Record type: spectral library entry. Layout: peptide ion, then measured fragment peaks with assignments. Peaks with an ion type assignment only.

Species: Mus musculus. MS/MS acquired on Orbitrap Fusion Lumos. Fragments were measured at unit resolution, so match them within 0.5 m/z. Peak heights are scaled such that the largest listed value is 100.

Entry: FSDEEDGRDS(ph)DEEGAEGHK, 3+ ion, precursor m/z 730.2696
120.20 100 Imm-F
129.11 17 y1-H2O
147.08 16 y1
207.12 93 a2
217.17 16 b2-H2O
235.15 50 b2
284.17 39 y2
332.09 37 b3-H2O
341.28 54 y3
452.19 13 y4-H2O
541.39 19 y5
578.32 21 y11-H3PO4²⁺
598.38 41 y6
727.39 19 y7
742.43 32 y14-H3PO4²⁺
807.12 33 y15-H3PO4²⁺
856.43 41 y8
904.40 14 b17-H3PO4²⁺
911.45 23 y16-H2O²⁺
929.05 69 y17-H3PO4²⁺
971.33 14 y9
972.57 96 y18-H3PO4²⁺
ID confidence: 0.99

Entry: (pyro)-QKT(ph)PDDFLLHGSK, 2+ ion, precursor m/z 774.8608
129.14 100 y1-H2O
147.10 60 y1
212.07 29 a2
222.14 39 b2-H2O
234.13 36 y2
240.15 49 b2
291.18 67 y3
323.23 34 b3-H3PO4
421.31 27 b3
428.26 67 y4
541.21 28 y5
606.42 48 y11-H3PO4²⁺
726.00 54 precursor-H3PO4²⁺
797.44 27 b7-H3PO4
801.43 31 y7
916.53 30 y8
1128.59 70 y10
ID confidence: 0.99

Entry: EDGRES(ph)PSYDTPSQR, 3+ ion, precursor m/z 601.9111
136.05 89 Imm-Y
175.10 47 y1
217.07 19 a2
244.17 32 y4²⁺
284.08 16 b3-H2O
390.15 39 y3
470.10 31 b8²⁺
487.25 100 y4
488.28 32 y4 iso1
588.39 46 y5
589.41 23 y5 iso1
656.26 21 b6-H3PO4
685.34 18 y6-H2O
703.41 46 y6
704.32 17 y6 iso1
840.38 22 b8-H3PO4
866.51 28 y7
ID confidence: 0.90
Other possibilities: EDGRESPS(ph)YDTPSQR 0.05